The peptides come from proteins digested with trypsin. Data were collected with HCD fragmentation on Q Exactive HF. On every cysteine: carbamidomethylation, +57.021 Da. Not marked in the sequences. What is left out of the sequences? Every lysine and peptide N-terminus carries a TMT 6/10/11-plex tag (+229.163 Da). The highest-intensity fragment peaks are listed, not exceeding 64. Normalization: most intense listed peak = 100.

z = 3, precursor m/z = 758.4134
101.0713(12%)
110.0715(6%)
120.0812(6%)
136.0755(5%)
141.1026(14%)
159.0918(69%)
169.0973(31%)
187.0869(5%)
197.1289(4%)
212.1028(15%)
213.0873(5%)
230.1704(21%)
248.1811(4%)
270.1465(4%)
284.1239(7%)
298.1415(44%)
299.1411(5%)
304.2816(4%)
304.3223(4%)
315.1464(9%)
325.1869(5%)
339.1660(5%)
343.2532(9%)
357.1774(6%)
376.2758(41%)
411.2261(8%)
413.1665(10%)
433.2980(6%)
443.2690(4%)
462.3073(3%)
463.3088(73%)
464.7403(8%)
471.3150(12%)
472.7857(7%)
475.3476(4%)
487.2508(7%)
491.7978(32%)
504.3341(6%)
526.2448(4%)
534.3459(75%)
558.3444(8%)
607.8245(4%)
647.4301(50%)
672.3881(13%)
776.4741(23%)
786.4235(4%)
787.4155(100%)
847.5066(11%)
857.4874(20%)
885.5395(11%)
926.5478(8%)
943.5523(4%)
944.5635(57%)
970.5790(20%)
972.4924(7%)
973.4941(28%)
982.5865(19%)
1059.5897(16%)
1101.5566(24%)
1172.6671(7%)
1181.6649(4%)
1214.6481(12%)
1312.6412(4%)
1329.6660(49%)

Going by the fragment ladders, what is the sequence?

Neutral mass 2272.218 Da (precursor m/z 758.4134, 3+).

y ladder from the C-terminus, baseline water + proton = 19.018:
y1 376.2758: +357.2580 = K(+229.16)
y2 463.3088: +87.0330 = S
y3 534.3459: +71.0371 = A
y4 647.4301: +113.0842 = L/I
y5 776.4741: +129.0440 = E
y6 847.5066: +71.0325 = A
y7 944.5635: +97.0569 = P
y8 1059.5897: +115.0262 = D
y9 1172.6671: +113.0774 = L/I
The whole peptide (MH+) lies 1100.56 above the last y ion, matching a gap of unknown composition

The b-ion series, read from the N-terminus, with a start of 1.007 (one proton):
b1 343.2532: +342.2459 = L/I with the terminal +229.16
b 471.3150: +128.0618 = a gap (could be Q, or A + G, in either order)
b 558.3444: +87.0294 = S
b 672.3881: +114.0437 = N
b 787.4155: +115.0274 = D
b 973.4941: +186.0786 = W
b 1101.5566: +128.0625 = Q
b 1214.6481: +113.0915 = L/I
b 1329.6660: +115.0179 = D

What the steps support is L{128.0618}SNDWQLDPAELASK; they leave the rest open. Each L may be isoleucine.

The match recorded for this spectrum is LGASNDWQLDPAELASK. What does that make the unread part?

The gap of 128.0618 is GA, calculated 128.059.
The whole peptide comes to 2272.211 Da, against 2272.218 measured.

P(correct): 0.99
Peaks accounted for: 101.0713 = immonium Q, 141.1026 = int. PA-CO, 159.0918 = immonium W, 169.0973 = int. PA, 213.0873 = int. DP, 230.1704 = whole tag, 284.1239 = int. DPA, 298.1415 = int. PAE, 315.1464 = int. WQ, 343.2532 = b1, 357.1774 = int. QLD, 376.2758 = y1, 411.2261 = int. PAEL, 413.1665 = int. DPAE, 463.3088 = y2, 471.3150 = b3, 472.7857 = y7²⁺, 534.3459 = y3, 558.3444 = b4, 647.4301 = y4, 672.3881 = b5, 776.4741 = y5, 787.4155 = b6, 847.5066 = y6, 926.5478 = y7-H2O, 944.5635 = y7, 973.4941 = b7, 1059.5897 = y8, 1101.5566 = b8, 1172.6671 = y9, 1214.6481 = b9, 1312.6412 = b10-NH3, 1329.6660 = b10